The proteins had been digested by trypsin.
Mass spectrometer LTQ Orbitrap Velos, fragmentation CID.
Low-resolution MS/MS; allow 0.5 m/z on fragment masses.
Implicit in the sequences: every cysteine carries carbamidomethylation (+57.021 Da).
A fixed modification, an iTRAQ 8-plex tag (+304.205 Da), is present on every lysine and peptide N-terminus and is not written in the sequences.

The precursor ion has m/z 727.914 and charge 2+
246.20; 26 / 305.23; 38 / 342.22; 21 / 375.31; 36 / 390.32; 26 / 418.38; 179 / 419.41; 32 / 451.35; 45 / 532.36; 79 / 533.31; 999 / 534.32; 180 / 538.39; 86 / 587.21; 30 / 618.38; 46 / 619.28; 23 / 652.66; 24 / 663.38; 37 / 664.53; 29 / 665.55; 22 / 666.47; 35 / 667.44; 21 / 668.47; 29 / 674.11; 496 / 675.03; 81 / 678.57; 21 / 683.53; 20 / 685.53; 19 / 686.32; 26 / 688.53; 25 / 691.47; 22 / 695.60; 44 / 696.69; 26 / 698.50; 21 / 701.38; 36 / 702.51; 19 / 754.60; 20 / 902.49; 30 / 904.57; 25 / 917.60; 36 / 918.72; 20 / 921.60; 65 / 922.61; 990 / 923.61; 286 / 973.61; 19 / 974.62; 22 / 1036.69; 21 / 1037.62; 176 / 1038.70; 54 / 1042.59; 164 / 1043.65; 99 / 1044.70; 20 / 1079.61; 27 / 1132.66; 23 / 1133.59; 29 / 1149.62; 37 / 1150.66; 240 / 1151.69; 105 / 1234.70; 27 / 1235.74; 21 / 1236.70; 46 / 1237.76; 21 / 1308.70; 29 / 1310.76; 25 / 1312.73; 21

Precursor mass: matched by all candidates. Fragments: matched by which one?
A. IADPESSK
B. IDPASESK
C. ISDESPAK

Option B.

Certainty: firm
Fragment ions:
533.31	b2+
922.61	y6+
923.61	y6+ M+1
534.32	b2+ M+1
418.38	b1+
1037.62	y7+
538.39	y2+
1038.70	y7+ M+1
451.35	y1+
701.38	b4+
917.60	b6+
419.41	b1+ M+1
390.32	a1+
904.57	y6-H2O+
667.44	y3+
683.53	b4-H2O+
918.72	b6+ M+1
754.60	y4+
702.51	b4+ M+1